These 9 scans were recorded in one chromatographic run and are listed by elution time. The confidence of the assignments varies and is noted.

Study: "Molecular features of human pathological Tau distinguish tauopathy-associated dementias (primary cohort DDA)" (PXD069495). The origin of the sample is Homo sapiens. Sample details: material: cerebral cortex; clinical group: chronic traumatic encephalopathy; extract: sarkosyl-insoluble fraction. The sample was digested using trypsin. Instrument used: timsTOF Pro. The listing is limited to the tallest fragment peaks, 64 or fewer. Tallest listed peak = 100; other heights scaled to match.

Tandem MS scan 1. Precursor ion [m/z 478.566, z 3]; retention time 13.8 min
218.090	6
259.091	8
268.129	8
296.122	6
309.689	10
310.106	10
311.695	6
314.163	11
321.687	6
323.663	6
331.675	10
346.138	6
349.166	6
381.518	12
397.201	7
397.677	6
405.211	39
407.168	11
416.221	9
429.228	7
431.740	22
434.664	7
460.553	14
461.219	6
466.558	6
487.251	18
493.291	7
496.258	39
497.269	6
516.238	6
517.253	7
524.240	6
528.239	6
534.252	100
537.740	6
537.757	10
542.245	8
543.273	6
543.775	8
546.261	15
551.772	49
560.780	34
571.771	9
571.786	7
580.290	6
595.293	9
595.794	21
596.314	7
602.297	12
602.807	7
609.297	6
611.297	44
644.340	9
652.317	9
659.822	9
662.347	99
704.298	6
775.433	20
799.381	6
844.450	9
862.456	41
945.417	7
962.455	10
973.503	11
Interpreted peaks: nothing assigned
Best match: no reliable match

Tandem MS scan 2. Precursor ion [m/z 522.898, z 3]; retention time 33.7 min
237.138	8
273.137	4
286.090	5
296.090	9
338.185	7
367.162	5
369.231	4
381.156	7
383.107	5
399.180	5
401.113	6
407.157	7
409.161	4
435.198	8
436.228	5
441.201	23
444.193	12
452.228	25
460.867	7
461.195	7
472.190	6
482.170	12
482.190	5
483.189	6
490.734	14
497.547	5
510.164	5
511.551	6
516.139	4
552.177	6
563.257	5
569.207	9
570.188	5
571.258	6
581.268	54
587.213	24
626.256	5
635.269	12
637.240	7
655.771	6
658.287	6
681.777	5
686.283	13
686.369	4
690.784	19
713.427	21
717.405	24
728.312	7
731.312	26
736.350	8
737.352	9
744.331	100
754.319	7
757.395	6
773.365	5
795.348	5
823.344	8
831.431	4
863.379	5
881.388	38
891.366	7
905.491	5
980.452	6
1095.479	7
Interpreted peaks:
  338.185 y(2)
  407.157 int(YEN)
  435.198 y(3)-NH3
  441.201 y(6)++
  444.193 a(4)
  452.228 y(3)
  472.190 b(4)
  490.734 y(7)++
  563.257 y(4)-H2O
  569.207 b(5)-H2O
  581.268 y(4)
  587.213 b(5)
  626.256 y(9)-H2O++
  635.269 y(9)++
  658.287 a(6)
  686.283 b(6)
  744.331 y(5)
  795.348 a(7)
  823.344 b(7)
  863.379 y(6)-H2O
  881.388 y(6)
  980.452 y(7)
  1095.479 y(8)
Best match: DVT[Dehydrated]C[Propionamide]DVHYENYR 55%; D[Dehydrated]VTC[Propionamide]DVHYENYR 35%
The peaks do not settle the modification site.
Protein: Septin-5 (SEPTIN5, Q99719)

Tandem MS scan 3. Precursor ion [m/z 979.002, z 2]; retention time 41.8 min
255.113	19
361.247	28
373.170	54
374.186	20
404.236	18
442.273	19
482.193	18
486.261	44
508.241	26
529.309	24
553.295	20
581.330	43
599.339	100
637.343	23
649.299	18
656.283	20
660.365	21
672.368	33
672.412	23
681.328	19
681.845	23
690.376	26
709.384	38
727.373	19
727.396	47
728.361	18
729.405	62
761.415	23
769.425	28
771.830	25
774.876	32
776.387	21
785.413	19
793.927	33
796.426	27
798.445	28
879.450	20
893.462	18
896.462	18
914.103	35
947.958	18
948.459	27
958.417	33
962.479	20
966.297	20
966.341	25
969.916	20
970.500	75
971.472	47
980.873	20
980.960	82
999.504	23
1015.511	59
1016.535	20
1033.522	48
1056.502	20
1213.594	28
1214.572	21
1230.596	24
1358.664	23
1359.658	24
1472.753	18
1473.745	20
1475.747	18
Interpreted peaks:
  361.247 y(3)
  373.170 b(4)
  486.261 b(5)
  581.330 b(6)-H2O
  599.339 b(6)
  672.368 y(7)-H2O
  690.376 y(7)
  709.384 b(7)-H2O
  727.373 y(15)-H2O++
  727.396 b(7)
  761.415 y(8)
  796.426 b(8)-H2O
  970.500 prec-NH3++
  999.504 b(10)
  1015.511 y(11)
  1213.594 y(13)-NH3
  1230.596 y(13)
  1358.664 y(14)
  1359.658 y(14) M+1
Best match: TAAELLQSQGS[Dehydrated]QAGGSQTLK 25%; TAAELLQS[Dehydrated]QGSQAGGSQTLK 10%; something else 65%
The peaks do not settle the modification site.

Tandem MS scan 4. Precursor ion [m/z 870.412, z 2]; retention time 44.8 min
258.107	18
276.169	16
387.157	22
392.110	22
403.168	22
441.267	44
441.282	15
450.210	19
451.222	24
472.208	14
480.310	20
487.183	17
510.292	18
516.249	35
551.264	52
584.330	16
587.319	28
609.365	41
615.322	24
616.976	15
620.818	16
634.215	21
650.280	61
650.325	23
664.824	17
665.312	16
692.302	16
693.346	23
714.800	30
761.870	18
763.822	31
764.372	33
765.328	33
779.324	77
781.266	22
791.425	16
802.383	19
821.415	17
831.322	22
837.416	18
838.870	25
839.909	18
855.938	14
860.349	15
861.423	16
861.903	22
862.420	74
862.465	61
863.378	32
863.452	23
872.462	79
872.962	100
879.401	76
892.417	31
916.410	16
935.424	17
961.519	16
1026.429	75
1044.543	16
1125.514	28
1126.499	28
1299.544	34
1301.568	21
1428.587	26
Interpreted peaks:
  276.169 y(2)
  403.168 int(VEC[Propionamide])
  441.267 b(4)
  450.210 y(3)
  551.264 y(4)
  587.319 a(5)
  615.322 b(5)
  650.280 y(10)++
  650.325 y(5)
  714.800 y(11)++
  764.372 y(6)
  861.423 b(7)
  861.903 prec-NH3++
  879.401 y(7)
  1026.429 y(8)
  1125.514 y(9)
  1299.544 y(10)
  1428.587 y(11)
Best match: LVVEC[Propionamide]VM[Oxidation]N[Deamidated]NVTC[Propionamide]TR 95%; LVVEC[Propionamide]VM[Oxidation]NN[Deamidated]VTC[Propionamide]TR 5%
The peaks do not settle the modification site.
Protein: Fatty acid-binding protein 5 (FABP5, Q01469)

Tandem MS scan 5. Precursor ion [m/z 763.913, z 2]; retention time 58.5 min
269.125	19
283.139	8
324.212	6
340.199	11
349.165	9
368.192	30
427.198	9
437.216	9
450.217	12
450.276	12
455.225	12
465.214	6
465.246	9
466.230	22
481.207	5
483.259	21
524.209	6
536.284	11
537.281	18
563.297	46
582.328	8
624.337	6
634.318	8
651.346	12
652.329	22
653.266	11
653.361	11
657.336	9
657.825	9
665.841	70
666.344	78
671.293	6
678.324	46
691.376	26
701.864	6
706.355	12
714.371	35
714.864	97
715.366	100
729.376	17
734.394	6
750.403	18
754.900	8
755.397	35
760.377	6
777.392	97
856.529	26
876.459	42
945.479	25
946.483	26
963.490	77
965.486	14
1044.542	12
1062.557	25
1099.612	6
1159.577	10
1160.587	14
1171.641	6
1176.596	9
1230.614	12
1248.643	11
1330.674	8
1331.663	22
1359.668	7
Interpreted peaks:
  269.125 int(T[Dehydrated]AN)
  349.165 y(2)
  368.192 int(T[Dehydrated]ANV)
  450.217 y(3)
  465.246 b(5)
  563.297 y(4)
  634.318 b(7)-NH3
  651.346 b(7)
  657.336 y(12)-NH3++
  665.841 y(12)++
  666.344 y(12)++ M+1
  678.324 y(5)
  714.371 y(13)++
  754.900 prec-H2O++
  755.397 prec-NH3++
  777.392 y(6)
  876.459 y(7)
  945.479 y(8)-H2O
  946.483 y(8)-H2O M+1
  963.490 y(8)
  1044.542 y(9)-H2O
  1062.557 y(9)
  1159.577 y(10)-NH3
  1160.587 y(10)-NH3 M+1
  1176.596 y(10)
  1230.614 y(11)-NH3
  1330.674 y(12)
Best match: VPT[Dehydrated]ANVSVVDLTC[Propionamide]R 90%
Protein: Glyceraldehyde-3-phosphate dehydrogenase (GAPDH, P04406)

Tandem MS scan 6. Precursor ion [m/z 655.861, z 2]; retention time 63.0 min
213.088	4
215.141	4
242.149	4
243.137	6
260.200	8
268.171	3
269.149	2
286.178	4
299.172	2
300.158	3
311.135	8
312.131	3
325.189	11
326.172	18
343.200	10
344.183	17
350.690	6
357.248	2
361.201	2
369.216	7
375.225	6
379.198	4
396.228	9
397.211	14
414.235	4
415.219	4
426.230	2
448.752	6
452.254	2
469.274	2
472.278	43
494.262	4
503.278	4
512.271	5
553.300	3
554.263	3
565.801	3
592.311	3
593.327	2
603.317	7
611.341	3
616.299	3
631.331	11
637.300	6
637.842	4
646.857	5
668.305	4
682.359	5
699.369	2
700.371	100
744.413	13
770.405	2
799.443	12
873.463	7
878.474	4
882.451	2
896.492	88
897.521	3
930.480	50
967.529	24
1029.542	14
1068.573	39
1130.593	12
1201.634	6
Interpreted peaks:
  213.088 int(PD)
  215.141 a(2)
  243.137 b(2)
  260.200 y(2)
  326.172 b(3)-H2O
  344.183 b(3)
  350.690 y(6)++
  369.216 int(TAPV)
  375.225 y(3)
  397.211 b(4)-H2O
  415.219 b(4)
  448.752 y(8)++
  472.278 y(4)
  494.262 b(5)-H2O
  512.271 b(5)
  554.263 int(PMPDL)
  593.327 b(6)-H2O
  603.317 y(5)
  611.341 b(6)
  637.300 int(PVPMPD)
  646.857 prec-H2O++
  682.359 y(6)-H2O
  700.371 y(6)
  799.443 y(7)
  878.474 y(8)-H2O
  896.492 y(8)
  967.529 y(9)
  1068.573 y(10)
Best match: LQ[Deamidated]TAPVPMPDLK 95%
Protein: Microtubule-associated protein tau (MAPT, P10636)

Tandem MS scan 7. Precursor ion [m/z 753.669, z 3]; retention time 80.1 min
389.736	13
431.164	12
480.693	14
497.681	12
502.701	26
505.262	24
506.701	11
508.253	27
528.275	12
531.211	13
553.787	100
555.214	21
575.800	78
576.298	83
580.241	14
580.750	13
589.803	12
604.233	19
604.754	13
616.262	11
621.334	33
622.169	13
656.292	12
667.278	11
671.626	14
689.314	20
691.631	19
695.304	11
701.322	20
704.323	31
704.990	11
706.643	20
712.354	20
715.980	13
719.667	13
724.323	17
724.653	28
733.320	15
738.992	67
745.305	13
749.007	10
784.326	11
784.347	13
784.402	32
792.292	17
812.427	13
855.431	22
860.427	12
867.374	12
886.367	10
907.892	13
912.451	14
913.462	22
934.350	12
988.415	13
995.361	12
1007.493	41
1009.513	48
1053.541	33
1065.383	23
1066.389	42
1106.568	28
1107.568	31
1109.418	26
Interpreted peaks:
  508.253 y(4)
  575.800 y(10)++
  576.298 y(10)++ M+1
  621.334 y(5)
  784.402 y(6)
  855.431 y(7)
  912.451 y(16)++
  1053.541 y(9)
  1109.418 b(10)
Best match: VPADTEVVC[Propionamide]APPTAYIDFAR and an iron(III) ion in place of three protons (+52.911 Da), position not fixed by the fragments 40%; something else 60%

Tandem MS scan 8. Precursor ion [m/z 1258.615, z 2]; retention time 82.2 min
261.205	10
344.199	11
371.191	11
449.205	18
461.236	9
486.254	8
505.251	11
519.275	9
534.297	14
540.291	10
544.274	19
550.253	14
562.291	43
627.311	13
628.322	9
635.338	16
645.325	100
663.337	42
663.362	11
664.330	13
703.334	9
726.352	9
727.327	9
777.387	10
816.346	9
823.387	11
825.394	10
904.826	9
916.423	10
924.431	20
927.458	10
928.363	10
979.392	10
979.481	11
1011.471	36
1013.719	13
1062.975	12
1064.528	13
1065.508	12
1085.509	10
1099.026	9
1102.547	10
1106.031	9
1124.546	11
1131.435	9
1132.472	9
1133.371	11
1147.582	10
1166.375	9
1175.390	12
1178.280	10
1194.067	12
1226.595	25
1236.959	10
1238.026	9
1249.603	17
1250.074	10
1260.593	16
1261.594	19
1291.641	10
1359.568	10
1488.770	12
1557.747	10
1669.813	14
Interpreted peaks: nothing assigned
Best match: no confident match

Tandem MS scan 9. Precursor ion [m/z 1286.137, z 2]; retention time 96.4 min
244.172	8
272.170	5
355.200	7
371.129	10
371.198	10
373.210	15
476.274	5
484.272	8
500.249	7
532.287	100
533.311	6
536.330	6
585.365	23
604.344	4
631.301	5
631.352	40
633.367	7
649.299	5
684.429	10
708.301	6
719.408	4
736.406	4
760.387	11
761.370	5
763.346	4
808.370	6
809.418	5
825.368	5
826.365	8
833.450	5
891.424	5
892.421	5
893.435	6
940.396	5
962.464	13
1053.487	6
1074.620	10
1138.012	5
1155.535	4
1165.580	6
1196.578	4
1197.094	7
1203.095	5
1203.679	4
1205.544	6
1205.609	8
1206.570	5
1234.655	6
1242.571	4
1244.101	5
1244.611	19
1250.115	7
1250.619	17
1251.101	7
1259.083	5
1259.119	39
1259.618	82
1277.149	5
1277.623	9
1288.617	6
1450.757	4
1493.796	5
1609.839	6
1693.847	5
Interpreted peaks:
  355.200 y(3)-H2O
  371.198 b(3)
  373.210 y(3)
  484.272 b(4)
  585.365 y(5)
  631.352 b(5)
  684.429 y(6)
  760.387 b(6)
  891.424 b(7)
  892.421 b(7) M+1
  962.464 b(8)
  1074.620 y(9)
  1205.544 b(10)
  1277.149 prec-NH3++
  1493.796 y(12)
Best match: LEQLFEMADQYQYQVVLVEPK at M+1 55%; LEQLFEMADQYQ[Deamidated]YQVVLVEPK 30%; something else 15%
Either deamidation, or the instrument picked a heavier isotope.
Protein: 2',3'-cyclic-nucleotide 3'-phosphodiesterase (CNP, P09543)